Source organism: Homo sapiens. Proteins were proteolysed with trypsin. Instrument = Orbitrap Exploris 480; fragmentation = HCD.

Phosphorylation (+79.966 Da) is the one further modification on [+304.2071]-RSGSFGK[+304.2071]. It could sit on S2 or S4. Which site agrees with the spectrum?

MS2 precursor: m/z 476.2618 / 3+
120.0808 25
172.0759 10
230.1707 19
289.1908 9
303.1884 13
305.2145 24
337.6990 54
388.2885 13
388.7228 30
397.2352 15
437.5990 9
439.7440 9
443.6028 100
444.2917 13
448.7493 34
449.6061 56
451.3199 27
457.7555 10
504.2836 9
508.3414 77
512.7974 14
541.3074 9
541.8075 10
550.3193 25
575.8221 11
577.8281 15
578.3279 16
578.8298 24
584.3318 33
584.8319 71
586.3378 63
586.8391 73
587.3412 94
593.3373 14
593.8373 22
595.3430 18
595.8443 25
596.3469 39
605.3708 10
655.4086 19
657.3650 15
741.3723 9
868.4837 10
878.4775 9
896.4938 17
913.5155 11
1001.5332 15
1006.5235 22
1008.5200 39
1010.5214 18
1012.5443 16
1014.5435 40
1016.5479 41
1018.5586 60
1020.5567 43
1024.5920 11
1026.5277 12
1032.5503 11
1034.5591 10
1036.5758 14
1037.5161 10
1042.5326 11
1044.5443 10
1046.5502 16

With the modification at S4, the peptide reads [+304.2071]-RSGS[+79.9663]FGK[+304.2071]. There is a fit between b3++ at 303.1884 and b3+ at 605.3708 and S4, and none between b3++ at 303.1884 and b3+ at 605.3708 and S2.

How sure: near certain
Assigned peaks: parent-H3PO4+++ = 443.6028, y2+ = 508.3414, b4-H3PO4++ = 337.6990, y1+ = 451.3199, immonium F = 120.0808, whole tag = 305.2145, y3+ = 655.4086, b3++ = 303.1884, b3+ = 605.3708, y6-H3PO4+ = 868.4837, b6-H3PO4+ = 878.4775, b6-H3PO4++ = 439.7440